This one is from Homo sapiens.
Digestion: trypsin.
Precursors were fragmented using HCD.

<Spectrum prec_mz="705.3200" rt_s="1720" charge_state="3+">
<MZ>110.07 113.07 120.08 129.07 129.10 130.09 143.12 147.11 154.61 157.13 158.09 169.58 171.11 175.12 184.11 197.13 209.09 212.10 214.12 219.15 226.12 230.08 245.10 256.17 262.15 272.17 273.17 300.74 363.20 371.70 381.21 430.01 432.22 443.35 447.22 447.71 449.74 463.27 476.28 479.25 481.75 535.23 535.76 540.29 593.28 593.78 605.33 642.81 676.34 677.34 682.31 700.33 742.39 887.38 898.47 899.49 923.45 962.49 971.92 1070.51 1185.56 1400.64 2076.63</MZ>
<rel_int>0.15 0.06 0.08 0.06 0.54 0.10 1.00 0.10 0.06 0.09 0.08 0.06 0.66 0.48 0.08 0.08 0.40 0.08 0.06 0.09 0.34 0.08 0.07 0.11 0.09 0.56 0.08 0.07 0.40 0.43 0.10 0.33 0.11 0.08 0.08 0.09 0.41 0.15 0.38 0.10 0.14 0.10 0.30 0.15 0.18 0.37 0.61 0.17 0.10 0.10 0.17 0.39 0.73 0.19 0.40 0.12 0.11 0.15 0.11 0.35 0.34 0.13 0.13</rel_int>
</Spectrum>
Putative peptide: AVADNNEDVDGDGVHEITSR picked at isotope +1 (90%)
Theoretical neutral mass: 2111.9356 Da | Share of listed intensity explained: 58% | Bonds covered: 12 of 19 | From protein: Jouberin (AHI1, Q8N157) | Position in protein: 310-329 | Precursor neutral mass: 2112.938 Da (M+1 peak) | Stretches of unproven order: A1-V2, A3-E7, G11-D12, G13-V14
Assignments:
* 143.12 = a2
* 742.39 = y6
* 171.11 = b2
* 605.33 = y5
* 175.12 = y1
* 371.70 = y6^2
* 449.74 = y8^2
* 363.20 = y3
* 898.47 = y8
* 700.33 = y13^2
* 476.28 = y4
* 593.78 = y11^2 isotope
* 1070.51 = y10
* 1185.56 = y11
* 535.76 = y10^2
* 593.28 = y11^2
* 642.81 = y12^2
* 110.07 = H immonium
* 971.92 = y18^2
* 262.15 = y2
* 158.09 = y1-NH3
* 230.08 = int DN